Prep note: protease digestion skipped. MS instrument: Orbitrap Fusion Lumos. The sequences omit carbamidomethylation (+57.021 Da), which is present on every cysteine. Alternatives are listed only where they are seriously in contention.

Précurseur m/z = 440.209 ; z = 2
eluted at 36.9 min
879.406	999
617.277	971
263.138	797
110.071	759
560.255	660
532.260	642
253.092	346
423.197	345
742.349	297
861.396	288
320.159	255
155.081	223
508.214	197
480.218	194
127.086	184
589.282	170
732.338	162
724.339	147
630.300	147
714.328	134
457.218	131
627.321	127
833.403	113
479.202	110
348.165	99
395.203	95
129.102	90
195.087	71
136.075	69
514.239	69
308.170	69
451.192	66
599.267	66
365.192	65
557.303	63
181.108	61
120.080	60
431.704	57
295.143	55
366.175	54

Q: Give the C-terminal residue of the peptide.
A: F, that is, phenylalanine.

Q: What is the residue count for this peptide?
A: The peptide has 8 residues.

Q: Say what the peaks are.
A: [(263.138, "y2"), (320.159, "y3"), (457.218, "y4"), (514.239, "y5"), (627.321, "y6"), (742.349, "y7"), (253.092, "b2"), (366.175, "b3"), (423.197, "b4"), (560.255, "b5"), (617.277, "b6"), (714.328, "b7"), (724.339, "y7-H2O"), (348.165, "b3-H2O"), (599.267, "b6-H2O"), (395.203, "a4"), (532.260, "a5"), (589.282, "a6"), (879.406, "precursor"), (127.086, "internal-GP-CO"), (155.081, "internal-GP"), (195.087, "internal-GH"), (308.170, "internal-LGH"), (365.192, "internal-LGHG"), (110.071, "imm H"), (120.080, "imm F")]

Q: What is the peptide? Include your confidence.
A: HDLGHGPF
Chance of being right: 99%

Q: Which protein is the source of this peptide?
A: Deoxynucleoside triphosphate triphosphohydrolase SAMHD1 (SAMHD1, Q9Y3Z3, Homo sapiens), residues 206 to 213.

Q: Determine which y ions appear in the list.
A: y2, y3, y4, y5, y6 and y7.